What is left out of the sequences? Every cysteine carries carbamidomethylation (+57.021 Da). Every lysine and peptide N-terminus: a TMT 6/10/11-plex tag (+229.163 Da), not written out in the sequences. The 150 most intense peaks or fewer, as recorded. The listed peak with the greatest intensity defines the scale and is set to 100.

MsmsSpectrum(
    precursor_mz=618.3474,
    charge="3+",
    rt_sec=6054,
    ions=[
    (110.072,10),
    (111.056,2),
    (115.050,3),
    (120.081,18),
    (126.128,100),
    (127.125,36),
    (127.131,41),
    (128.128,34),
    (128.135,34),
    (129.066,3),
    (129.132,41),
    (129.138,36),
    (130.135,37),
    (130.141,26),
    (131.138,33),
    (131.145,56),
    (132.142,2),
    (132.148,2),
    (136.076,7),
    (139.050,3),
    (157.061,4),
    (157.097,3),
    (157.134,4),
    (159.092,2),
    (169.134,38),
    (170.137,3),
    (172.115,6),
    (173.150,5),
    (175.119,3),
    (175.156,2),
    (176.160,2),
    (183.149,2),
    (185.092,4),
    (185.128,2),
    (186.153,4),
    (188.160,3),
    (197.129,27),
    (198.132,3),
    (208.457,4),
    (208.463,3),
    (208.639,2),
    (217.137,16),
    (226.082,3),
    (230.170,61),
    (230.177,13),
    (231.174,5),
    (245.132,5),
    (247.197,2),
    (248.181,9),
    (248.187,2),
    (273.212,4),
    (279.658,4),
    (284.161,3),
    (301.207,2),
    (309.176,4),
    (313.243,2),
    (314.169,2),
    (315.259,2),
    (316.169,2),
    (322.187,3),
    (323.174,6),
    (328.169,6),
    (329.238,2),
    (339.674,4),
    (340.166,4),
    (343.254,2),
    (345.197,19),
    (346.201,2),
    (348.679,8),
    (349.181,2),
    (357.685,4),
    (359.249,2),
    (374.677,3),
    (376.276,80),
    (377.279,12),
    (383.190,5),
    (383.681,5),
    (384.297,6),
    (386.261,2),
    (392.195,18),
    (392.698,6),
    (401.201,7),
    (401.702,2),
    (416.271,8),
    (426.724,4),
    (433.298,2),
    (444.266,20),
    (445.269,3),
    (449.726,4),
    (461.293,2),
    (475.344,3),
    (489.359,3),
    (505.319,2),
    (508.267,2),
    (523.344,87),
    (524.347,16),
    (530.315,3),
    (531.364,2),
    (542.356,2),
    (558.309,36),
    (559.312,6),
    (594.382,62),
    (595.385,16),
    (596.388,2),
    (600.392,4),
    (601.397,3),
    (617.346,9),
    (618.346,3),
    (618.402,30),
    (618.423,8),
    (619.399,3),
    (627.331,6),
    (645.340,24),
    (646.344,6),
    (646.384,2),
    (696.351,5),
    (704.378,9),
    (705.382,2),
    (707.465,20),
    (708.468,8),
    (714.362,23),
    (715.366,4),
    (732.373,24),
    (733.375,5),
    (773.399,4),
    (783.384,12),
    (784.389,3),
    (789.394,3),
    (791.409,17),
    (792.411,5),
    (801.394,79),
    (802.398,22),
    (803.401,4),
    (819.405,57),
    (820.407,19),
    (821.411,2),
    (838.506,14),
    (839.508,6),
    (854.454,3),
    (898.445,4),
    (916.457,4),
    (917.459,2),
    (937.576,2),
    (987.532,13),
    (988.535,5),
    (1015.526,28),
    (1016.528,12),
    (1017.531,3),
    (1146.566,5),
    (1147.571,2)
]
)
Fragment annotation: 376.276: y1 +K, 523.344: y2 +F, 594.382: y3 +A, 707.465: y4 +L, 838.506: y5 +M, 937.576: y6 +V, 345.197: b1 +D, 444.266: b2 +V, 558.309: b3 +N, 645.340: b4 +S, 732.373: b5 +S, 819.405: b6 +S, 916.457: b7 +P, 1015.526: b8 +V, 1146.566: b9 +M, 359.249: y1-NH3, 627.331: b4-H2O, 714.362: b5-H2O, 801.394: b6-H2O, 898.445: b7-H2O, 416.271: a2, 530.315: a3, 617.346: a4, 704.378: a5, 791.409: a6, 987.532: a8, 618.346: p³⁺, 157.097: internal SP-CO, 157.134: internal LA-CO, 169.134: internal PV-CO, 185.092: internal SP, 185.128: internal LA, 197.129: internal PV, 217.137: internal ML-CO, 245.132: internal ML, 284.161: internal SPV, 316.169: internal MLA, 328.169: internal PVM, 120.081: imm F, 230.170: cleaved tag, 126.128: reporter ion, 127.125: reporter ion, 127.131: reporter ion, 128.128: reporter ion, 128.135: reporter ion, 129.132: reporter ion, 129.138: reporter ion, 130.135: reporter ion, 130.141: reporter ion, 131.138: reporter ion, 131.145: reporter ion, 132.142: reporter ion+i, 132.148: reporter ion+i, 170.137: internal PV-CO+i, 198.132: internal PV+i, 231.174: cleaved tag+i, 346.201: b1+i, 377.279: y1+i, 445.269: b2+i, 524.347: y2+i, 559.312: b3+i, 595.385: y3+i, 596.388: y3+2i, 646.344: b4+i, 705.382: a5+i, 708.468: y4+i, 715.366: b5-H2O+i, 733.375: b5+i, 792.411: a6+i, 802.398: b6-H2O+i, 803.401: b6-H2O+2i, 820.407: b6+i, 821.411: b6+2i, 839.508: y5+i, 917.459: b7+i, 988.535: a8+i, 1016.528: b8+i, 1017.531: b8+2i, 1147.571: b9+i
Top candidate: DVNSSSPVMLAFK (prob. 0.99)
Mods: only the fixed ones
Molecular formula: C77[13C]8H139N17[15N]2O24S
Theoretical neutral mass: 1852.0170 Da
Precursor error: +1.8 ppm
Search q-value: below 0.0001
Protein: Translin-associated protein X (TSNAX, Q99598)
Location: 28-40
Neutral mass: 1852.020 Da
Residues the ladder does not order: none

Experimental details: The analysed material came from Homo sapiens. Sample details: run type: fraction series; material: cells; fraction: 6. Protease: trypsin. Mass spectrometer: Q Exactive HF. Fragmentation method: HCD.